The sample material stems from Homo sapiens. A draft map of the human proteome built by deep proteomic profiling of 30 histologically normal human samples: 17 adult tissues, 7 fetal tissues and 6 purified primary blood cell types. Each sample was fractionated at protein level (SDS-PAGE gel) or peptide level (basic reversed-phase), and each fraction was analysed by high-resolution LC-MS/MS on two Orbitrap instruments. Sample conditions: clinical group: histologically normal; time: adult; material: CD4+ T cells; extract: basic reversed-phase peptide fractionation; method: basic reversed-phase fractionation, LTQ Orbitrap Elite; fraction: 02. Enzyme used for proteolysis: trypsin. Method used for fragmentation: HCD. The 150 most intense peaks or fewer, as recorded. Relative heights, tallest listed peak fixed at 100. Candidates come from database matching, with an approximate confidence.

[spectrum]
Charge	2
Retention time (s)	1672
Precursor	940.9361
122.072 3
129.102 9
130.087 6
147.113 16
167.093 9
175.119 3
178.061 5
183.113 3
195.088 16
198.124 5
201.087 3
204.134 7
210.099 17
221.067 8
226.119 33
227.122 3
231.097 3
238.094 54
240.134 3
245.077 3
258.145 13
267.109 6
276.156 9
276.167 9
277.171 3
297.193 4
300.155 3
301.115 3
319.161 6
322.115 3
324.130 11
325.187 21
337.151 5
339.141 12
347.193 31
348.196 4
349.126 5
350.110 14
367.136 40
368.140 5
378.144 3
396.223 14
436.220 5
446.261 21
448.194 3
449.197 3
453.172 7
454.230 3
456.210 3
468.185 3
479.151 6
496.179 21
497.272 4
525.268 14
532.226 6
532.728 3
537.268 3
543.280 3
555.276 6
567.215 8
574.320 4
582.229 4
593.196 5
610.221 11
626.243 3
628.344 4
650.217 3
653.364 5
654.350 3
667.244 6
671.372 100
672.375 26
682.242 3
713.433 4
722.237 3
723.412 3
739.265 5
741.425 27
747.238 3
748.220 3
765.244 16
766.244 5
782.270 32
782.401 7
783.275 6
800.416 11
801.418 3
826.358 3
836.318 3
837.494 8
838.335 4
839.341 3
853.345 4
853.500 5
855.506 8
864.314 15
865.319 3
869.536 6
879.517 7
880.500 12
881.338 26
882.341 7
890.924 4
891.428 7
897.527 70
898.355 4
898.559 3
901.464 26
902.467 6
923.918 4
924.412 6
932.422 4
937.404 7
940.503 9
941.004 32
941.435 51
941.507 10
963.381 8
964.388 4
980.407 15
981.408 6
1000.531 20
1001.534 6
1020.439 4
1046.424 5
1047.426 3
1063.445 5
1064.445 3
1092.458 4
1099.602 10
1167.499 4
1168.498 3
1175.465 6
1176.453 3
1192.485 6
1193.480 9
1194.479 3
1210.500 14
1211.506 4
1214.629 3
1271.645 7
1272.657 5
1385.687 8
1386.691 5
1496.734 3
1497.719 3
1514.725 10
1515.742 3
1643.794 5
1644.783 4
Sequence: (+43.01)-GHEENGDVVTEPQVAEK
Posterior probability: 0.99
PTMs: carbamylation on the N-terminus
Formula: C77H121N23O32
Calculated monoisotopic mass: 1879.8548 Da
Precursor error: +1.5 ppm
Explained intensity: 63%
Interpreted peaks:
129.10	y1-H2O
130.09	y1-NH3
147.11	y1
198.12	int PQ-CO
201.09	int AE
210.10	a2
226.12	int PQ
227.12	int PQ 13C
231.10	int TE
238.09	b2
258.15	y2-H2O
267.11	int HE
276.16	y2
300.16	int VAE
301.12	int ENG
325.19	int PQV
339.14	a3
347.19	y3
348.20	y3 13C
349.13	b3-H2O
367.14	b3
368.14	b3 13C
396.22	int PQVA
446.26	y4
454.23	int EPQV
456.21	int TEPQ
468.19	a4
496.18	b4
525.27	int PQVAE
532.23	b10-H2O++
532.73	b10-H2O++ 13C
574.32	y5
582.23	a5
593.20	b5-NH3
610.22	b5
650.22	b6-NH3
653.36	y6-H2O
654.35	y6-NH3
667.24	b6
671.37	y6
672.38	y6 13C
765.24	b7-NH3
766.24	b7-NH3 13C
782.27	b7
782.40	y7-H2O
783.28	b7 13C
800.42	y7
801.42	y7 13C
853.35	a8
864.31	b8-NH3
865.32	b8-NH3 13C
881.34	b8
882.34	b8 13C
890.92	y16++
891.43	y16++ 13C
901.46	y8
902.47	y8 13C
932.42	precursor-NH3++
963.38	b9-NH3
964.39	b9-NH3 13C
980.41	b9
981.41	b9 13C
1000.53	y9
1001.53	y9 13C
1063.45	b10-H2O
1064.45	b10-H2O 13C
1099.60	y10
1192.49	b11-H2O
1193.48	b11-NH3
1194.48	b11-NH3 13C
1210.50	b11
1211.51	b11 13C
1214.63	y11
1271.65	y12
1272.66	y12 13C
1385.69	y13
1386.69	y13 13C
1496.73	y14-H2O
1497.72	y14-NH3
1514.73	y14
1515.74	y14 13C